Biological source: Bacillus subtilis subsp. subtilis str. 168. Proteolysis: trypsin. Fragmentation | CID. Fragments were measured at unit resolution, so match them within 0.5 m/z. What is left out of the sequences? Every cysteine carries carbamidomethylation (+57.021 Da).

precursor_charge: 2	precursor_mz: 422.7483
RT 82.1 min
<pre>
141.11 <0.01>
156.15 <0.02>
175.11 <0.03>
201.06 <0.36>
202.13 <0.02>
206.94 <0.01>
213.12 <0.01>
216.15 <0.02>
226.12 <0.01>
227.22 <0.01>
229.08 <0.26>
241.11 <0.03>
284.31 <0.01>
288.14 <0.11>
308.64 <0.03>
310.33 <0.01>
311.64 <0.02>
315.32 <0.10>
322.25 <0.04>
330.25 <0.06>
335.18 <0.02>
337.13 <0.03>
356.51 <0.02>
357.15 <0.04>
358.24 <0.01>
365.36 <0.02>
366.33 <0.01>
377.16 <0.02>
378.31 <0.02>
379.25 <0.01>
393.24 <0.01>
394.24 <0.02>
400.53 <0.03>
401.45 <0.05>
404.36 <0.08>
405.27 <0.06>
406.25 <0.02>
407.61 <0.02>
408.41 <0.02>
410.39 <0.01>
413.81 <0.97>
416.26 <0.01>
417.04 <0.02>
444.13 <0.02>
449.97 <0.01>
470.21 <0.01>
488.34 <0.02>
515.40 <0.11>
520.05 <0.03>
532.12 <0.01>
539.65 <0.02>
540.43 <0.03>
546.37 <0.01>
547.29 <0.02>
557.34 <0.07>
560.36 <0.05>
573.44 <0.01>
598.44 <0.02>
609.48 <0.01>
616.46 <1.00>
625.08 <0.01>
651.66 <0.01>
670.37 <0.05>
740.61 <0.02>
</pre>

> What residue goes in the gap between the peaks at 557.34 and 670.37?
Delta = 113.03; match: leucine or isoleucine (L/I) (residue mass 113.08).

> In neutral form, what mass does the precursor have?
The neutral mass is 843.482 Da, from (m/z − 1.00728) × 2.

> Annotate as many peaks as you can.
175.11 = y1 +R | 288.14 = y2 +L | 401.45 = y3 +I | 515.40 = y4 +N | 616.46 = y5 +T | 308.64 = y5++ | 229.08 = b2 +DI | 330.25 = b3 +T | 557.34 = b5 +NI | 670.37 = b6 +L | 540.43 = b5-NH3 | 201.06 = a2 | 413.81 = precursor-H2O++

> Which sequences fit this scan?
DITNILR
Estimated confidence: 0.99
Not ruled out: nothing close

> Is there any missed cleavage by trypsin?
No, none.

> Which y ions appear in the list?
y1, y2, y3, y4 and y5.